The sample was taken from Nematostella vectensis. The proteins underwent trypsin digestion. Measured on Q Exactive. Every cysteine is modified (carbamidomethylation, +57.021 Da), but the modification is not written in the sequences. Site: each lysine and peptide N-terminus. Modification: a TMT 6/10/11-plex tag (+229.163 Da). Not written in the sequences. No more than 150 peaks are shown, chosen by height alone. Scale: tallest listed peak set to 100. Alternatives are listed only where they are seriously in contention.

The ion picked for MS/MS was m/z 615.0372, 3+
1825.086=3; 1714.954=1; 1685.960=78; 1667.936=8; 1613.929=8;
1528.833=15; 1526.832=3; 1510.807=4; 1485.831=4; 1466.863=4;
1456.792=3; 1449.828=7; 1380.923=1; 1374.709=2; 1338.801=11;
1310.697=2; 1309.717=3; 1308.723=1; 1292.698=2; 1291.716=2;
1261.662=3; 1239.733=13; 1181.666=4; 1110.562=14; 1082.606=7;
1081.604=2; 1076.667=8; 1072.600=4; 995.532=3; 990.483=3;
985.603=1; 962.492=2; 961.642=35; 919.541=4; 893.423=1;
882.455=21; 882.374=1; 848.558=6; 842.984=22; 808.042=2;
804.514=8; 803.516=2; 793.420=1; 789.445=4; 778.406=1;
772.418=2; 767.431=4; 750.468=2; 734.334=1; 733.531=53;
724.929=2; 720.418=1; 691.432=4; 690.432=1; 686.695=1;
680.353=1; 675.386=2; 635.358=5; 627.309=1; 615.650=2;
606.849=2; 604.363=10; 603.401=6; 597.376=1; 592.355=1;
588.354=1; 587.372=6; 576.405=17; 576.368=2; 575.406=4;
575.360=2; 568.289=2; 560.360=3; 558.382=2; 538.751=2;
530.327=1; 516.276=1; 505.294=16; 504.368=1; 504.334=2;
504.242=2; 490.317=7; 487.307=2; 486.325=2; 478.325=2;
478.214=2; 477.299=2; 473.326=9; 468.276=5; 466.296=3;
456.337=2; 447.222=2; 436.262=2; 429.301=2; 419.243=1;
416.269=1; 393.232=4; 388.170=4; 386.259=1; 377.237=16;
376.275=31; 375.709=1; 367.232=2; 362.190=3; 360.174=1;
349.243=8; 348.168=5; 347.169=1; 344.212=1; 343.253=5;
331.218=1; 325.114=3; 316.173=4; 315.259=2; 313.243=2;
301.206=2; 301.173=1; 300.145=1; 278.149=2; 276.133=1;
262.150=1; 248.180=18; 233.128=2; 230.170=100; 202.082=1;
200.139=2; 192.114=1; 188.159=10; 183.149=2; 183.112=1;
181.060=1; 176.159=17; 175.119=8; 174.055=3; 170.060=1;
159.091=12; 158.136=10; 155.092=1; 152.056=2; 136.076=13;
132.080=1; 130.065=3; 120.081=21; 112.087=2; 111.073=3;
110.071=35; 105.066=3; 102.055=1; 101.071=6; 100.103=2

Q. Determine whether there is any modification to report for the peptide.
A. None.

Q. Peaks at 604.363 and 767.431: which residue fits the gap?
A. Gap of 163.068 observed, consistent with residue mass 163.063 for tyrosine (Y).

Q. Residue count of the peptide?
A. The peptide has 9 residues.

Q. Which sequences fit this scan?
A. FQVYDIDKK - 99%

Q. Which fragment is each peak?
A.
y1	376.275
y2	733.531
y3	848.558
y4	961.642
y5	1076.667
y6	1239.733
y7	1338.801
y8	1466.863
b1	377.237
b2	505.294
b3	604.363
b4	767.431
b5	882.455
b6	995.532
b7	1110.562
y3-NH3²⁺	416.269
y5-NH3²⁺	530.327
y8-H2O²⁺	724.929
a1	349.243
a2	477.299
Q immonium	101.071
F immonium	120.081
Y immonium	136.076
intact tag	230.170

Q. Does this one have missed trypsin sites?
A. Uncut after K8; total 1.

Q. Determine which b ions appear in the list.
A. b1, b2, b3, b4, b5, b6 and b7.

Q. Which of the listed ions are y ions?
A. y1, y2, y3, y4, y5, y6, y7 and y8.